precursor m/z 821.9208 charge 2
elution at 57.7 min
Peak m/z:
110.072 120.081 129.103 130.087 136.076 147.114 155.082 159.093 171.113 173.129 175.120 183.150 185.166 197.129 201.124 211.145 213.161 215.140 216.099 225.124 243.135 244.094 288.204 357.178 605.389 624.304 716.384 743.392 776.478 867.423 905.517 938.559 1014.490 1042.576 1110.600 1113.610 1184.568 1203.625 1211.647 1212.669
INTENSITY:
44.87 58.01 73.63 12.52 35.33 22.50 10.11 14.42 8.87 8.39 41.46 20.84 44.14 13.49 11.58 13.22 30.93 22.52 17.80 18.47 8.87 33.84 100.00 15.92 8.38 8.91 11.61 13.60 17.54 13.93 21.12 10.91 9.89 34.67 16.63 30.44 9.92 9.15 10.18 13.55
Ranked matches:
1) VIIDTSFSGVEFNSK - highly likely
Modified residues: none | Monoisotopic mass: 1641.8250 Da | Share of listed intensity explained: 31% | Cleavages seen: 5 of 14 | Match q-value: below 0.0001 | Measured neutral mass: 1641.827 Da | Order not shown by the fragments: V1-I2, I3-S6, S8-V10, E11-S14
Marked peaks: Imm-F 120.08, y1-18 129.10, y1-17 130.09, y1 147.11, a2 185.17, b2 213.16, y5 624.30, y8 867.42, y9 1014.49, y11-18 1184.57

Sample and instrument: Proteins were digested with trypsin. Spectra were acquired by HCD fragmentation.